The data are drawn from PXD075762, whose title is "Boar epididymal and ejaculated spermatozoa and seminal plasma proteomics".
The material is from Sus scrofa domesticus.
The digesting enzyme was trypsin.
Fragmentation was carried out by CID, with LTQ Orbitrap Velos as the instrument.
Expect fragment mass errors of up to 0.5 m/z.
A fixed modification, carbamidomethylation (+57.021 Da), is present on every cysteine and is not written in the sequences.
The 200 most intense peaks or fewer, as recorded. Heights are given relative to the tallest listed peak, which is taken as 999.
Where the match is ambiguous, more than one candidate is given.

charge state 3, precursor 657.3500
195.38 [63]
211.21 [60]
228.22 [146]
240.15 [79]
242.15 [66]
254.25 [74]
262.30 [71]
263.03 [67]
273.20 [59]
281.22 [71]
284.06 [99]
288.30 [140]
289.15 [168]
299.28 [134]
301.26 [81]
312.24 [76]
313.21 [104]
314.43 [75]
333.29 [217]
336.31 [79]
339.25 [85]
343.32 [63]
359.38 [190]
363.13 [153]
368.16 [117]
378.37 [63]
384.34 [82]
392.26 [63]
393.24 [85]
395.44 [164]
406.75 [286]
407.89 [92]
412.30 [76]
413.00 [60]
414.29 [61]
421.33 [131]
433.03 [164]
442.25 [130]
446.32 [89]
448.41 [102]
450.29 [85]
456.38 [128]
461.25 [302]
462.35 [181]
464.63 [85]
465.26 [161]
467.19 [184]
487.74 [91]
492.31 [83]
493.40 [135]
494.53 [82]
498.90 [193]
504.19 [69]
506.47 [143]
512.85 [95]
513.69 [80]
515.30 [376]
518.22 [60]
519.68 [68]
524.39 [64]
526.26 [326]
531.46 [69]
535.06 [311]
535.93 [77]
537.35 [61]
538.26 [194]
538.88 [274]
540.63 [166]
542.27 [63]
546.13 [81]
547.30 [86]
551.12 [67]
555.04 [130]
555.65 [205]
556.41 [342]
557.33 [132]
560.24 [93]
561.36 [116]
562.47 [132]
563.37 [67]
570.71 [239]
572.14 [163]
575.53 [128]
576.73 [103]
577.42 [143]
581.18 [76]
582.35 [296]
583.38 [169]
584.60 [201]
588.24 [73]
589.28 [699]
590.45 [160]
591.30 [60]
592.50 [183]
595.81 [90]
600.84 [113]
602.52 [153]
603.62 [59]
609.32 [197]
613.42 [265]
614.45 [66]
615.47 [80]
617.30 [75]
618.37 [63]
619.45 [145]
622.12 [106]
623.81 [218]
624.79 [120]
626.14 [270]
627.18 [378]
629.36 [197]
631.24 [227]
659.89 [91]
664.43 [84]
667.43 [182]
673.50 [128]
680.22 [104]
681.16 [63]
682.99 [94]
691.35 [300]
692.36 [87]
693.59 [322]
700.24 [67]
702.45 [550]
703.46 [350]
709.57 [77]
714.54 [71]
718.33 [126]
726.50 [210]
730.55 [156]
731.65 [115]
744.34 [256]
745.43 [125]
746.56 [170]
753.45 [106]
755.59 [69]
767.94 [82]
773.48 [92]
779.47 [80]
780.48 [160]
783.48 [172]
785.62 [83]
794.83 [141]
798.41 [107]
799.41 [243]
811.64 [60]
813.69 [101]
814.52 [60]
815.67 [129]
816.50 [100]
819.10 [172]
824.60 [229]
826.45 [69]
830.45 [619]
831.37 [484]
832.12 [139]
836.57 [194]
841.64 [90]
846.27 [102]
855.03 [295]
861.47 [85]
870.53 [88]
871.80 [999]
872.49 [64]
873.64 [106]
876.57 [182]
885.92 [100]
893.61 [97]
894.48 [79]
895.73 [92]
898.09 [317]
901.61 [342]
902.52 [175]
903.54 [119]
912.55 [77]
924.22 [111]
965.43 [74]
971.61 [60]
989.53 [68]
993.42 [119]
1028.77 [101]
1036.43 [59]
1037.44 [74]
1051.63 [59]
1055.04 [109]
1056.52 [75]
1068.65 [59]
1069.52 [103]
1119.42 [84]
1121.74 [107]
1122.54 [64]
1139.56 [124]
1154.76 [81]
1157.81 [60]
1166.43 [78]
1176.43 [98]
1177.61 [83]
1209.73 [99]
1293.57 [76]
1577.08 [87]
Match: VKADKDSPN[+0.9840]LAQLQQASR
Reliability: fair, 75%
Also possible: VKADKDSPNLAQ[+0.9840]LQQASR (speculative, 15%)
The doubt is over which residue is modified.
Source protein: Huntingtin-interacting protein 1 (HIP1, A0A0B8RZH9)
Position in protein: 896-913
Organism: Sus scrofa
Neutral mass: 1969.028 Da
What each peak is, taking the likeliest candidate:
mz,ion
262.30,y2
333.29,y3
461.25,y4
589.28,y5
702.45,y6
830.45,y7
901.61,y8
836.57,y15^2+
871.80,y16^2+
228.22,b2
299.28,b3
414.29,b4
542.27,b5
744.34,b7
421.33,b8^2+
1069.52,b10
535.06,b10^2+
691.35,b13^2+
755.59,b14^2+
855.03,b16^2+
556.41,y10-H2O^2+
211.21,b2-NH3
281.22,b3-H2O
524.39,b5-H2O
526.26,b10-H2O^2+
590.45,y5 13C
745.43,b7 13C
902.52,y8 13C